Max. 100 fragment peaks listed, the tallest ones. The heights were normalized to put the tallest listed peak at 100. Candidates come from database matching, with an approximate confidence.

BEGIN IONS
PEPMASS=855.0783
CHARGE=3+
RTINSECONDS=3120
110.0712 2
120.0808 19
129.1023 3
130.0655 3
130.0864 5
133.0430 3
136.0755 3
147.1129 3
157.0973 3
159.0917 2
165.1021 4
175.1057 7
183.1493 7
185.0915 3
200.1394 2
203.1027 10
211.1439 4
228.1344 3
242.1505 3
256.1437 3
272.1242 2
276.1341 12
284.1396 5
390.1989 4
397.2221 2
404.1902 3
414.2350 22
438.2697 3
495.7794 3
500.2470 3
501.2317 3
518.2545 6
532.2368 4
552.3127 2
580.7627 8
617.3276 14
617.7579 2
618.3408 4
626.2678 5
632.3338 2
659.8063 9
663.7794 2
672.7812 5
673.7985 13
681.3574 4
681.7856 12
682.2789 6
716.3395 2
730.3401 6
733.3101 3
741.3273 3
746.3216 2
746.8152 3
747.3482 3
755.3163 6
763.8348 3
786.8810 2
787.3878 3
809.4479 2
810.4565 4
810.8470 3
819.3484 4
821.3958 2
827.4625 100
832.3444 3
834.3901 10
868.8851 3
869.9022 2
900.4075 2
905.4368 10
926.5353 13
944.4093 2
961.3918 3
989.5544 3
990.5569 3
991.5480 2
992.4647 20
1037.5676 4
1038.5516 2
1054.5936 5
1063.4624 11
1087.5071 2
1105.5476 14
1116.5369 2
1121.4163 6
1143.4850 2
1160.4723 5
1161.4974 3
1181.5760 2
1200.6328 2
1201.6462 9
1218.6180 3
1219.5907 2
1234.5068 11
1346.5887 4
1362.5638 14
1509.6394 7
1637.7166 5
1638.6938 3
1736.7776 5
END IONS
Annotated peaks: y1 at 147.1129, y3 at 390.1989, y4 at 518.2545, y5 at 617.3276, y7 at 827.4625, y7++ at 414.2350, y8 at 926.5353, y9 at 1054.5936, y10 at 1201.6462, y20+++ at 821.3958, b2 at 203.1027, b7 at 832.3444, b8 at 961.3918, b9 at 1121.4163, b10 at 1234.5068, b10++ at 617.7579, b11 at 1362.5638, b11++ at 681.7856, b12 at 1509.6394, b12++ at 755.3163, b13 at 1637.7166, b13++ at 819.3484, b14 at 1736.7776, b14++ at 868.8851, b18++ at 1087.5071, y1-H2O at 129.1023, y1-NH3 at 130.0864, y2-NH3++ at 130.0655, y4-H2O at 500.2470, y4-NH3 at 501.2317, y7-H2O at 809.4479, y9-NH3 at 1037.5676, b2-H2O at 185.0915, b3-H2O at 272.1242, b11-H2O++ at 672.7812, b12-H2O++ at 746.3216, b12-NH3++ at 746.8152, b13-NH3++ at 810.8470, a2 at 175.1057, int PI-CO at 183.1493, int QV-CO at 200.1394, int PI at 211.1439, int QV at 228.1344, int LQ at 242.1505, int QF at 276.1341, int QFQ at 404.1902, int QVPI at 438.2697, int PIVQN at 552.3127, int PIVQNE at 681.3574, immonium H at 110.0712, immonium F at 120.0808, immonium C(cam) at 133.0430
Putative peptide: TTSEEFHEC[+57.0215]LQFQVPIVQNEK
Estimated probability: 0.99
Modified residues: carbamidomethylation on C9
Chemical formula: C112H171N29O38S
Monoisotopic mass: 2562.2061 Da
Precursor mass error: +2.7 ppm
Intensity explained: 64%
Observed mass: 2562.213 Da
Order not shown by the fragments: S3-H7, P15-I16, N19-E20

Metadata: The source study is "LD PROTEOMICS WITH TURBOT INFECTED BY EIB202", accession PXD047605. Origin (species): Scophthalmus maximus. The sample: material: liver lipid droplets; time: 48 hours post-injection; treatment: PBS injection (control). The protein sample was treated with trypsin for digestion. MS/MS on Q Exactive HF, fragmentation by HCD.